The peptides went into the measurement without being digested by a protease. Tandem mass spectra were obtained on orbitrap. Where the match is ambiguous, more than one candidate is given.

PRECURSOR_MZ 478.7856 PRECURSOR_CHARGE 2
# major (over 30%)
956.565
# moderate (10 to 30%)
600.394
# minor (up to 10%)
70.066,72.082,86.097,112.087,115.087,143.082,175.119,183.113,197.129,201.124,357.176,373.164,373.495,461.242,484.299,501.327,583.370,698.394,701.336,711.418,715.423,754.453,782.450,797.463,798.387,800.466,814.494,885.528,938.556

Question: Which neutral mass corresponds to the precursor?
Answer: It comes to 955.557 Da, via (m/z − 1.00728) × 2.

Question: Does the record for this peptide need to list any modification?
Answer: Nope.

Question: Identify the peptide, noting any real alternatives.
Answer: AAVDVVRAR
Match probability: 99%

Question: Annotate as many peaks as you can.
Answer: {"precursor": 956.565, "y5": 600.394, "imm(V)": 72.082, "y6-NH3": 698.394, "y7": 814.494, "y6": 715.423, "y1": 175.119, "y8": 885.528, "b2": 143.082, "a2": 115.087, "y4-NH3": 484.299, "y5-NH3": 583.370, "y7-NH3": 797.463, "b4": 357.176, "b7": 711.418, "b8": 782.450, "imm(R-NH3)": 112.087, "y4": 501.327}

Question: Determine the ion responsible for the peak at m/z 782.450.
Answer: Identity of m/z 782.450: b8 - the first 8 residues (AAVDVVRA), charge 1+.

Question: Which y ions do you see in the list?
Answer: y1, y4, y5, y6, y7 and y8.